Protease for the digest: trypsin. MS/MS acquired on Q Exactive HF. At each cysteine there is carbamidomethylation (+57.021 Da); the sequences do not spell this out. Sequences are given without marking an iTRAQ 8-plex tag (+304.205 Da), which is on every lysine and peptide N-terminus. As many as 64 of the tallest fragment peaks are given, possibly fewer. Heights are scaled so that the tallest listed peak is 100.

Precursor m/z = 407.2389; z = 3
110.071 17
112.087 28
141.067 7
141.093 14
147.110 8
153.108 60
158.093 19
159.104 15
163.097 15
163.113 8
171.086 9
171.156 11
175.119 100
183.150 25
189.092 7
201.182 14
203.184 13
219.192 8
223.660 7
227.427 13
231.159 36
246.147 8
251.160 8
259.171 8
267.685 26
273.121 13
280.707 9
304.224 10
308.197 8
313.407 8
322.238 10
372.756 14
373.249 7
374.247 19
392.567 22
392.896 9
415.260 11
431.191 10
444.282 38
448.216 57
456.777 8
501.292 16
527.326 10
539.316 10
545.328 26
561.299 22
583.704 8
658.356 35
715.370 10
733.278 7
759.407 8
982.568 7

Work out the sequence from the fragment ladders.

Converting the precursor at m/z 407.2389 (3+) to neutral mass gives 1218.695 Da.

Reading the y ions from the C-terminus, with water plus a proton (19.018) as the start:
y1 175.119: +156.101 = R
y(n) 448.216: +273.097 = a gap that may be C(+57.02) + L/I, or S + W (this step gives no order)
y(n) 561.299: +113.083 = L/I
y(n) 658.356: +97.057 = P
y(n) 759.407: +101.051 = T
Step from the last y ion to MH+: 460.30 = R with the terminal +304.21

Putting the steps together: RTPL[gap 273.097]R. This is not a full sequence. Leu and Ile weigh the same, so both are written L.

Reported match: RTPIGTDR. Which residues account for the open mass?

273.097 Da is GTD, whose residues add up to 273.096.
Its calculated mass is 1218.699 Da, and the precursor gives 1218.695.

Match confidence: 99%
Fragment annotation: y1 at 175.119 | y4 at 448.216 | b1++ at 231.159 | y6 at 658.356 | R-NH3 immonium at 112.087 | b2-NH3 at 545.328 | y5 at 561.299 | y1-NH3 at 158.093 | y2-NH3 at 273.121 | b5++ at 415.260 | y4-NH3 at 431.191 | y7 at 759.407 | b6-H2O++ at 456.777